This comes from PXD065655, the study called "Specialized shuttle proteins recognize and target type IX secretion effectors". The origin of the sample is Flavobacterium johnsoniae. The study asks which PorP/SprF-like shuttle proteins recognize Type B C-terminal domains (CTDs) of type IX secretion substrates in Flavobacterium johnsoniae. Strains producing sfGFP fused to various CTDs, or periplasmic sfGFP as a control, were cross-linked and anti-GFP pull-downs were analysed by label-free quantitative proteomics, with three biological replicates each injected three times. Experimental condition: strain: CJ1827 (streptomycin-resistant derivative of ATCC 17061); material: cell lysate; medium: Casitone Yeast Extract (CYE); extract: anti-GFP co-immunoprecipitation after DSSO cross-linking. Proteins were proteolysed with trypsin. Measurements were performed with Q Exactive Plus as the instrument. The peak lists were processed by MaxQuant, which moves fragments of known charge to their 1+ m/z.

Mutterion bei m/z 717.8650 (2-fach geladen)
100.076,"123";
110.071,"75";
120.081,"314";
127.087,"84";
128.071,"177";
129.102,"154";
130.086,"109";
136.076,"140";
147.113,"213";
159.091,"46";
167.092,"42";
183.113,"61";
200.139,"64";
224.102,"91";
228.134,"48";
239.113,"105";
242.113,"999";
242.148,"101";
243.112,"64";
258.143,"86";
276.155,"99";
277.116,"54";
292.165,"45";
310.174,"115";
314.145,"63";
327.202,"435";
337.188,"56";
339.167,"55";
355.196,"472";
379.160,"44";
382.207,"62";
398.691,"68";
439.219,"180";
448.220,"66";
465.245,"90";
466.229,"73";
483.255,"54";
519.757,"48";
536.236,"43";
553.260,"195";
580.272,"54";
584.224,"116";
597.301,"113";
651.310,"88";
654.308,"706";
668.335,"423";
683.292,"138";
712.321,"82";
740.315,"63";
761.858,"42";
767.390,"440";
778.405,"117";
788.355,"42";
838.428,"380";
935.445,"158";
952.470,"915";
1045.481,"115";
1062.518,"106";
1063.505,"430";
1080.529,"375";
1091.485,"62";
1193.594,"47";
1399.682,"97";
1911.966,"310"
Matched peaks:
147.113  y1 +K
276.155  y2 +E
439.219  y3 +Y
553.260  y4 +N
654.308  y5 +T
767.390  y6 +I
838.428  y7 +A
952.470  y8 +N
1080.529  y9 +Q
128.071  b1 +[+27.9949]-V
242.113  b2 +N
355.196  b3 +L
483.255  b4 +Q
597.301  b5 +N
668.335  b6 +A
129.102  y1-H2O
130.086  y1-NH3
258.143  y2-H2O
536.236  y4-NH3
935.445  y8-NH3
1062.518  y9-H2O
1063.505  y9-NH3
224.102  b2-H2O
337.188  b3-H2O
465.245  b4-H2O
466.229  b4-NH3
580.272  b5-NH3
651.310  b6-NH3
100.076  a1
327.202  a3
200.139  int NL-CO
228.134  int NL
242.148  int LQ
314.145  int QNA
379.160  int TNY
136.076  Imm-Y
Best match: [+27.9949]-VNLQNAITNYEK (fair, 75%)